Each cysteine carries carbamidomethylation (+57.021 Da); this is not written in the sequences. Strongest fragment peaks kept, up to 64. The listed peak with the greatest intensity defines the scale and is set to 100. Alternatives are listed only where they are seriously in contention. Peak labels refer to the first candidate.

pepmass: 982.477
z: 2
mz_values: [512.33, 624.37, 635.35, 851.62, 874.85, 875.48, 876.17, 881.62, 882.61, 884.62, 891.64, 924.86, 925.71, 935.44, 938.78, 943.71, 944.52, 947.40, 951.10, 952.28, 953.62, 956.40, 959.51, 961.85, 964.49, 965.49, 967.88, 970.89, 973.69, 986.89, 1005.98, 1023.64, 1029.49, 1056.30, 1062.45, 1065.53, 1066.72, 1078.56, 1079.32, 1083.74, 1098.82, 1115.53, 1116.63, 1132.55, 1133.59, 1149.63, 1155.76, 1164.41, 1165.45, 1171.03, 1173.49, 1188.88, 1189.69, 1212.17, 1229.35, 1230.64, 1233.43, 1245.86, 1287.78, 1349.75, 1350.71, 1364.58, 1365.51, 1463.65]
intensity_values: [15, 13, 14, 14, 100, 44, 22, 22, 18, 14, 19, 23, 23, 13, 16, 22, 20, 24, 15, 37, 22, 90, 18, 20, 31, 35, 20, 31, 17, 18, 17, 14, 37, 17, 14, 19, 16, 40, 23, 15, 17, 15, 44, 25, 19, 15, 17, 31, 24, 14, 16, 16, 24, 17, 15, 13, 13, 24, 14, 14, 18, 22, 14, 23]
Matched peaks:
635.35,y_5+
973.69,precursor-H2O++
1115.53,b_10+
1164.41,y_9+
1165.45,y_9+ iso1
1230.64,b_11+
1364.58,y_11+
1365.51,y_11+ iso1
1463.65,y_12+
Proposed peptides: {"DGQTVVSLWEDVLMSER": 0.90}
Mods: none; Intensity explained: 12%; Observed mass: 1962.939 Da; Residues the ladder does not order: D1-V5, S7-L8, W9-E10, L13-R17

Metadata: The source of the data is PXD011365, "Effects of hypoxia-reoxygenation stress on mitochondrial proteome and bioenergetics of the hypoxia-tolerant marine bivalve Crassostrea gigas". Origin (species): Magallana gigas. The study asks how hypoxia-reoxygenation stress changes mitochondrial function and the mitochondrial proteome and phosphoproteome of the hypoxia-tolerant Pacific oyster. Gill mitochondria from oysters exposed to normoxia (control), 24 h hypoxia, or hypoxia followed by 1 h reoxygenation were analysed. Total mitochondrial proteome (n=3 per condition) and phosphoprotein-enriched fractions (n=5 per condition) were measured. Sample details: material: gill mitochondria; extract: phosphoprotein-enriched mitochondrial proteins. The proteins were cleaved with trypsin. The fragment scans are low resolution (about ±0.5 m/z).